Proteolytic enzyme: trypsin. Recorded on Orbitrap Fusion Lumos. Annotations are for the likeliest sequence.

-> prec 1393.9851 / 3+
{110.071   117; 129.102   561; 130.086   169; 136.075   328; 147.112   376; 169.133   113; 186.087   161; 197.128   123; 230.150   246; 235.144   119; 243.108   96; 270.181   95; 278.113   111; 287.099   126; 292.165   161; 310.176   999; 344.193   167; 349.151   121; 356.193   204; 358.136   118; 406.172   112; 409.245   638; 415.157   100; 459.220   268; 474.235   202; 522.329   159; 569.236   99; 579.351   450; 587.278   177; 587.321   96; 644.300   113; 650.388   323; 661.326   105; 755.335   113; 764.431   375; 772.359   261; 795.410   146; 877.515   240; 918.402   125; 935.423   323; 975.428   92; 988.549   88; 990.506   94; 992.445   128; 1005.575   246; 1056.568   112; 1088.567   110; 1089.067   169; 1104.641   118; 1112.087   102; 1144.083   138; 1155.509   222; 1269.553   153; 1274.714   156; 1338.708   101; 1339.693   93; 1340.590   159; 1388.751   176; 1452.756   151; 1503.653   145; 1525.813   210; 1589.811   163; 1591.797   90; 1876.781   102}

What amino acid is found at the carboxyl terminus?
Lysine, written K.

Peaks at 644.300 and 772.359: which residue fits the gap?
It works out to 128.059, which fits glutamine (Q) (residue mass 128.059).

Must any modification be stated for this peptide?
Yes, the peptide has oxidation on M28.

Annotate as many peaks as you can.
| m/z | ion |
|---|---|
| 110.07 | Imm-H |
| 129.10 | y1-H2O+ |
| 130.09 | y1-NH3+ |
| 136.08 | Imm-Y |
| 147.11 | y1+ |
| 169.13 | int. PV-CO |
| 186.09 | int. GQ |
| 197.13 | int. PV |
| 230.15 | b2+ |
| 243.11 | int. NAG |
| 270.18 | int. GIV |
| 278.11 | int. YN |
| 287.10 | int. NDG |
| 292.17 | y2-H2O+ |
| 310.18 | y2+ |
| 344.19 | b3+ |
| 349.15 | int. GQY |
| 356.19 | int. QLN |
| 358.14 | int. NDGA |
| 406.17 | int. GQYG |
| 409.25 | y3+ |
| 415.16 | int. NGDQ |
| 459.22 | b4+ |
| 474.24 | int. PVYN |
| 522.33 | y4+ |
| 579.35 | y5+ |
| 587.28 | b6+ |
| 587.32 | int. PVYNI |
| 644.30 | b7+ |
| 650.39 | y6+ |
| 755.34 | b8-NH3+ |
| 764.43 | y7+ |
| 772.36 | b8+ |
| 795.41 | y14++ |
| 877.52 | y8+ |
| 918.40 | b9-NH3+ |
| 935.42 | b9+ |
| 988.55 | y9-NH3+ |
| 990.51 | y17++ |
| 992.45 | b10+ |
| 1005.58 | y9+ |
| 1056.57 | y19-CH4SO++ |
| 1088.57 | y19++ |
| 1089.07 | y19++ isotope |
| 1104.64 | y10+ |
| 1144.08 | y20-NH3++ |
| 1155.51 | b11+ |
| 1269.55 | b12+ |
| 1274.71 | y12-CH4SO+ |
| 1338.71 | y12+ |
| 1340.59 | b13+ |
| 1388.75 | y13-CH4SO+ |
| 1452.76 | y13+ |
| 1503.65 | b14+ |
| 1525.81 | y14-CH4SO+ |
| 1589.81 | y14+ |
| 1876.78 | b18+ |

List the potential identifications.
TKNDGAGQYGYNAYSNGDQPVYNIHNSM[Oxidation]VQLNAGIVYK (0.99)

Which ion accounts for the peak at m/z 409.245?
m/z 409.245 is y3+: the last 3 residues (VYK), charge 1+.